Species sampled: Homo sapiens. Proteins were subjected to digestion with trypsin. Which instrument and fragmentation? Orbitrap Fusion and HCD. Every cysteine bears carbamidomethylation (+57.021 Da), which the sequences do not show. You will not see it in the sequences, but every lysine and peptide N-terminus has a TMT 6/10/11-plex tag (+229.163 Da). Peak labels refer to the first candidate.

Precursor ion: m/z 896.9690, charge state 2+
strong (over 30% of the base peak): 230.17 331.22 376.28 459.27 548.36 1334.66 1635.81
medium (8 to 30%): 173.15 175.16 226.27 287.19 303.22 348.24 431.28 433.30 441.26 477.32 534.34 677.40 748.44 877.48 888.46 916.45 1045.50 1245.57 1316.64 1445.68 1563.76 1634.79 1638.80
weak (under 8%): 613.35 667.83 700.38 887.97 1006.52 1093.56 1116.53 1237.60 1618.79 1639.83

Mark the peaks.
cleaved tag (230.17) | a1 (303.22) | b1 (331.22) | y1 (376.28) | a2 (431.28) | b2-18 (441.26) | b2 (459.27) | y2 (477.32) | y3 (548.36) | b4 (613.35) | y11^2 (667.83) | y4 (677.40) | b5 (700.38) | y5 (748.44) | y6 (877.48) | prec-18^2 (887.97) | prec-17^2 (888.46) | b7 (916.45) | y7 (1006.52) | b8 (1045.50) | y8 (1093.56) | b9 (1116.53) | y10 (1237.60) | b10 (1245.57) | y11 (1334.66) | y12-17 (1445.68)

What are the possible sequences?
TQPGSSEEAEATK, 99%

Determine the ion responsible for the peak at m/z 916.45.
Peak at m/z 916.45, assigned b7: the first 7 residues (TQPGSSE), charge 1+.